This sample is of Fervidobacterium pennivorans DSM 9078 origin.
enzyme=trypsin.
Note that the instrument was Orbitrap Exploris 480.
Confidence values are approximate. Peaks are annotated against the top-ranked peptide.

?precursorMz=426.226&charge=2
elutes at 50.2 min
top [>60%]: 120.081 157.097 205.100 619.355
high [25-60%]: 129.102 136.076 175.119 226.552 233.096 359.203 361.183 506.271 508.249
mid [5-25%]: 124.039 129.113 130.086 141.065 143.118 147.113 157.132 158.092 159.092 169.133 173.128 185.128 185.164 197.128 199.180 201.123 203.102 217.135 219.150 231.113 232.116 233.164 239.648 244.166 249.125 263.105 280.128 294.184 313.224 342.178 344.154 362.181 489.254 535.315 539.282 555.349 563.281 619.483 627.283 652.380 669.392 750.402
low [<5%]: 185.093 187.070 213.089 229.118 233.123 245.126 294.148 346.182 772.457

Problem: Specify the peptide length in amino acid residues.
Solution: Its length is 7 residues.

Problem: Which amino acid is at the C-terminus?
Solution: Arginine (R)

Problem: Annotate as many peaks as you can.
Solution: 175.119 -> y1 +R; 359.203 -> y3 +PS; 506.271 -> y4 +F; 619.355 -> y5 +L; 750.402 -> y6 +M; 233.096 -> b2 +TM; 346.182 -> b3 +L; 158.092 -> y1-NH3; 245.126 -> y2-NH3; 342.178 -> y3-NH3; 205.100 -> a2; 157.097 -> internal-PS-CO; 185.093 -> internal-PS; 489.254 -> internal-MLFP; 120.081 -> F immonium; 129.113 -> R immonium

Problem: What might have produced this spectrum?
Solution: {"TMLFPSR": "99%"}

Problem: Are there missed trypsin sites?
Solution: None were missed.

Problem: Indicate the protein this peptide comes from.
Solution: ABC-type dipeptide/oligopeptide/nickel transport system, permease component (Ferpe_1839, H9UEE7), residues 125 to 131.

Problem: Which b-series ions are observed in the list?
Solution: b2 and b3.

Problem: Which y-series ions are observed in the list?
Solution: y1, y3, y4, y5 and y6.